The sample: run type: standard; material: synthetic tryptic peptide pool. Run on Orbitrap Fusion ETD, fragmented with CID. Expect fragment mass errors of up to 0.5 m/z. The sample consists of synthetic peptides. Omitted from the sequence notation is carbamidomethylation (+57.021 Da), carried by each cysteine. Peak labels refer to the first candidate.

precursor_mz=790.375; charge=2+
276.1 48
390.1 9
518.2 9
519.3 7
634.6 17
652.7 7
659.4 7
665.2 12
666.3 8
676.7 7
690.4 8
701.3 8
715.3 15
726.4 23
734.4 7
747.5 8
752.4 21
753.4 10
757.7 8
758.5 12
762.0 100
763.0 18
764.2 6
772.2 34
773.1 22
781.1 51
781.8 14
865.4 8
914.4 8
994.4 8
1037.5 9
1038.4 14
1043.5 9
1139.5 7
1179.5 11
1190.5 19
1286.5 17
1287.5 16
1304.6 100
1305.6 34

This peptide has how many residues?
A total of 14 residues.

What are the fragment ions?
276.1 [y2 +PC] | 390.1 [y3 +N] | 665.2 [y5 +KF] | 752.4 [y6 +S] | 865.4 [y7 +L] | 994.4 [y8 +E] | 1179.5 [y10 +GQ] | 690.4 [y12++ +SI] | 715.3 [b7] | 1043.5 [b10 +LSK] | 1190.5 [b11 +F] | 1304.6 [b12 +N] | 652.7 [b12++] | 701.3 [b13++ +P] | 734.4 [y6-H2O] | 1286.5 [b12-H2O] | 781.1 [precursor-H2O++] | 753.4 [y6 isotope] | 1287.5 [b12-H2O isotope] | 1305.6 [b12 isotope]

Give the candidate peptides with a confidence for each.
EASIGQELSKFNPC
Match confidence: confident, 99%

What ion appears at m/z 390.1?
The signal at m/z 390.1 is annotated y3: the last 3 residues (NPC), charge 1+.

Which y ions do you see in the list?
y2, y3, y5, y6, y7, y8, y10 and y12.

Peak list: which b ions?
b7, b10, b11, b12 and b13.

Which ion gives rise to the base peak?
Assignment for m/z 1304.6: b12, i.e. the first 12 residues (EASIGQELSKFN), charge 1+.